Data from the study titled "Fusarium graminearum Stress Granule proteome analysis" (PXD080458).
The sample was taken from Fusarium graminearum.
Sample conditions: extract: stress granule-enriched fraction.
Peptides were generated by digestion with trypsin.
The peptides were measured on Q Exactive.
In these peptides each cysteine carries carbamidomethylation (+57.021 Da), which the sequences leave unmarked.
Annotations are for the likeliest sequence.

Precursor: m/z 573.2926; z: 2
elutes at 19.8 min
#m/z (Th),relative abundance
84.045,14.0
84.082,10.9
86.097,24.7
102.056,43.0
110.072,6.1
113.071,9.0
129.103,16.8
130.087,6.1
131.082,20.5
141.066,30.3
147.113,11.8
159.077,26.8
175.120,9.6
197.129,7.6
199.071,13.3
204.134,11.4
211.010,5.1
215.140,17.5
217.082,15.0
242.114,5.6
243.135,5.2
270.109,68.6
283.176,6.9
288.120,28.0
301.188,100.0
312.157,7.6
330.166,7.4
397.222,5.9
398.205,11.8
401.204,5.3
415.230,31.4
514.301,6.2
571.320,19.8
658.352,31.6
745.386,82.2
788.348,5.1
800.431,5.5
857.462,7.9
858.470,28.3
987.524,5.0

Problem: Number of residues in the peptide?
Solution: Length: 12 residues.

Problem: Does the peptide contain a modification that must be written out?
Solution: None to report.

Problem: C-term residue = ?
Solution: K, that is, lysine.

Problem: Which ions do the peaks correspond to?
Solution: 301.188 y3; 745.386 y8; 270.109 b3-H2O; 102.056 imm E; 658.352 y7; 415.230 y4; 141.066 b2-H2O; 858.470 y9; 288.120 b3; 159.077 b2; 86.097 imm L/I; 131.082 a2; 571.320 y6; 215.140 EL-CO internal; 129.103 y1-H2O; 217.082 SE internal; 84.045 imm E-H2O; 199.071 SE-H2O internal; 398.205 y4-NH3; 147.113 y1; 204.134 y2; 84.082 imm K-NH3; 312.157 SEL-H2O internal; 330.166 SEL internal; 283.176 y3-H2O; 514.301 y5; 130.087 y1-NH3; 397.222 y4-H2O; 401.204 b4; 243.135 EL internal

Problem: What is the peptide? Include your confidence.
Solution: ASELSSGVNPGK
Estimated confidence: confident

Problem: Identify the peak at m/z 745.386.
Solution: What appears at m/z 745.386 is y8, namely the last 8 residues (SSGVNPGK), charge 1+.

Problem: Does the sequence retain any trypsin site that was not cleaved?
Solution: None present.

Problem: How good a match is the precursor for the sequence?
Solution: Error in ppm: -1.5 (calculated m/z 573.2935).